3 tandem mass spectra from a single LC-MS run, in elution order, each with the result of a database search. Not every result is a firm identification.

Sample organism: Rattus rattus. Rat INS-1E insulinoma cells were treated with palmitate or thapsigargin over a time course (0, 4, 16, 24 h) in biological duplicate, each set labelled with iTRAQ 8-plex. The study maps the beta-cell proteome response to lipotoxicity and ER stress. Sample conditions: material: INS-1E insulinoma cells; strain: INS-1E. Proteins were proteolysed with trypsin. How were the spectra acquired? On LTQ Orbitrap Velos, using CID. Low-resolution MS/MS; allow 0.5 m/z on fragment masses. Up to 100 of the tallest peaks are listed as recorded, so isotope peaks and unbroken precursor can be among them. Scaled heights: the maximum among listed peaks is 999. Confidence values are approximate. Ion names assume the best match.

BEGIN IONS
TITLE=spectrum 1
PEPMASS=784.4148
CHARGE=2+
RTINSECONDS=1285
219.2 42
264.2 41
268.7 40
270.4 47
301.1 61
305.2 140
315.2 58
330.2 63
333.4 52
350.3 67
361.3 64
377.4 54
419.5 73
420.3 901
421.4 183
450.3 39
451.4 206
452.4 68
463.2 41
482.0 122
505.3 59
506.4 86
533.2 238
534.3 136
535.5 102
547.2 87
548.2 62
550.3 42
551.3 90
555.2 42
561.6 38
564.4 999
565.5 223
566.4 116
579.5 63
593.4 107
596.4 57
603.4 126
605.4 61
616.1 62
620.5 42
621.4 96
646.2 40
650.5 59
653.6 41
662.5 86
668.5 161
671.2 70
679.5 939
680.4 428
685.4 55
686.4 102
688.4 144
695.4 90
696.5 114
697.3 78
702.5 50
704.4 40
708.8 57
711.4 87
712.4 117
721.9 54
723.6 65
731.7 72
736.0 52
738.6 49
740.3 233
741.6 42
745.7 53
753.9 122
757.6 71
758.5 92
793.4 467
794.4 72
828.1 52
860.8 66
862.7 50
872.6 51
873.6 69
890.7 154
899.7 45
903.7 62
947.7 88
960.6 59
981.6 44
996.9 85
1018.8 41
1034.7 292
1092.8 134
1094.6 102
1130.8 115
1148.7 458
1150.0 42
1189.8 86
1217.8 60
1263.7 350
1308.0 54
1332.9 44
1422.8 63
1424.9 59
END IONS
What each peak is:
| m/z | ion |
|---|---|
| 361.3 | y(3) |
| 420.3 | b(1) |
| 421.4 | b(1)+i |
| 506.4 | a(3) |
| 593.4 | a(4) |
| 603.4 | b(4)-H2O |
| 621.4 | b(4) |
| 650.5 | a(5) |
| 688.4 | y(6) |
| 757.6 | y(7)-H2O |
| 758.5 | y(7)-NH3 |
| 793.4 | b(6) |
| 794.4 | b(6)+i |
| 872.6 | y(8)-H2O |
| 873.6 | y(8)-NH3 |
| 890.7 | y(8) |
| 947.7 | y(9) |
| 981.6 | b(8) |
| 1034.7 | y(10) |
| 1094.6 | b(9) |
| 1148.7 | y(12) |
| 1189.8 | b(10)-H2O |
Likeliest peptide: (itraq8)-DGGSGN(deam)STIIVSR
How sure: almost certain
Chemical formula: C57[13C]7H110N19[15N]O25; Share of listed intensity explained: 31%; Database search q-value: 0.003; Observed mass: 1566.815 Da; Residues the ladder does not order: V11-R13

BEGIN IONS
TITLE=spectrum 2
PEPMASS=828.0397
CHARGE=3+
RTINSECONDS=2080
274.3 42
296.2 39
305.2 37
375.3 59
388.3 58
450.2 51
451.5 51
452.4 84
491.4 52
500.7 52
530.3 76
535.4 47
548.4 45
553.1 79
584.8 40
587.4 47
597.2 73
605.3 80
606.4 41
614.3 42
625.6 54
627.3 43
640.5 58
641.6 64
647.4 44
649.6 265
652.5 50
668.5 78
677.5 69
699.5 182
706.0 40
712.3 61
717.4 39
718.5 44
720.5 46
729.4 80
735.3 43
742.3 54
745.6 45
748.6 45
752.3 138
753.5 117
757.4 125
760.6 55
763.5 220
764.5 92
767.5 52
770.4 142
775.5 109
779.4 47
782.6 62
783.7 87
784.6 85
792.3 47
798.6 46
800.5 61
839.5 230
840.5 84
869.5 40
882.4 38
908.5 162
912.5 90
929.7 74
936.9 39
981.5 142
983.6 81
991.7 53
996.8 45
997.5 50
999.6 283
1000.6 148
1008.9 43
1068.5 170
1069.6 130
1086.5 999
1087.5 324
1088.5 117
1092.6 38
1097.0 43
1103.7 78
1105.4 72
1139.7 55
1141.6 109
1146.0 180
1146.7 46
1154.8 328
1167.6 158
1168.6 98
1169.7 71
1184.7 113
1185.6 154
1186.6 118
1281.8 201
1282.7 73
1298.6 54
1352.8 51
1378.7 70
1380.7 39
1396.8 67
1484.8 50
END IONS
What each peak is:
| m/z | ion |
|---|---|
| 274.3 | y(2) |
| 375.3 | y(3) |
| 587.4 | y(5)-H2O |
| 605.3 | y(5) |
| 606.4 | y(5)+i |
| 649.6 | b(9)^2 |
| 668.5 | b(3) |
| 752.3 | y(6) |
| 839.5 | y(7) |
| 840.5 | y(7)+i |
| 912.5 | b(5) |
| 981.5 | b(6)-H2O or y(8)-H2O |
| 999.6 | y(8) or b(6) |
| 1068.5 | y(9)-H2O |
| 1069.6 | y(9)-H2O+i |
| 1086.5 | y(9) |
| 1087.5 | y(9)+i |
| 1154.8 | b(18)^2 |
| 1167.6 | b(8)-NH3 or y(10)-H2O |
| 1184.7 | b(8) |
| 1185.6 | y(10) |
| 1186.6 | y(10)+i |
| 1298.6 | y(11) |
| 1396.8 | b(10) |
Likeliest peptide: (itraq8)-M(diox)TVDESGQLVSC(cam)SM(ox)DDTVR
How sure: highly likely
Chemical formula: C90[13C]7H164N27[15N]O41S3; Share of listed intensity explained: 44%; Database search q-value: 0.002; Observed mass: 2481.097 Da; Residues the ladder does not order: M1-V3, D4-E5, S6-Q8, S11-C12

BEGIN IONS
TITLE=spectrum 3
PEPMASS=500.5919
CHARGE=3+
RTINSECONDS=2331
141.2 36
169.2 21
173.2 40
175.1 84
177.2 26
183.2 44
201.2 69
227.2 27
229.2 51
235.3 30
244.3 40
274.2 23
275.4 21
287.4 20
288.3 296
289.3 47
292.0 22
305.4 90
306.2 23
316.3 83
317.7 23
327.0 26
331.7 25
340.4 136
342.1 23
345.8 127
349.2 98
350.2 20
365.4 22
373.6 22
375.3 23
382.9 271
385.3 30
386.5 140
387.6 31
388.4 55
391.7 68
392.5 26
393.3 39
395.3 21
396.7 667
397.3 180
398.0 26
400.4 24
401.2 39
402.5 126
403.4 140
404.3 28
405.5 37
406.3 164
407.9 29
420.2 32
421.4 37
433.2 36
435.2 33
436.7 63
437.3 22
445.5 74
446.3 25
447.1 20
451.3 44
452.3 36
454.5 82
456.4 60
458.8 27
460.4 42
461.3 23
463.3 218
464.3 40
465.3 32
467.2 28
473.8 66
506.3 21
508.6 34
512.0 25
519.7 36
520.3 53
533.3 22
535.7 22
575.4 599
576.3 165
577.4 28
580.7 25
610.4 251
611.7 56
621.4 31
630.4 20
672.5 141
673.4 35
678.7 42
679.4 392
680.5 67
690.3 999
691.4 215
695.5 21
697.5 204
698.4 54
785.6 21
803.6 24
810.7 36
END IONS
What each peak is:
| m/z | ion |
|---|---|
| 175.1 | y(1) |
| 288.3 | y(2) |
| 345.8 | y(6)^2 |
| 349.2 | b(4)^2 |
| 396.7 | b(5)-H2O^2 |
| 402.5 | y(7)^2 |
| 403.4 | y(3) |
| 404.3 | y(3)+i |
| 406.3 | b(1) |
| 454.5 | b(6)-H2O^2 |
| 460.4 | y(4) |
| 463.3 | b(2) or b(6)^2 |
| 575.4 | y(5) |
| 576.3 | y(5)+i |
| 610.4 | b(3) |
| 679.4 | b(4)-H2O |
| 680.5 | b(4)-H2O+i |
| 690.3 | y(6) |
| 691.4 | y(6)+i |
| 697.5 | b(4) |
| 698.4 | b(4)+i |
Likeliest peptide: (itraq8)-TGFSLDN(deam)GDLR
How sure: more likely than not
Observed mass: 1498.754 Da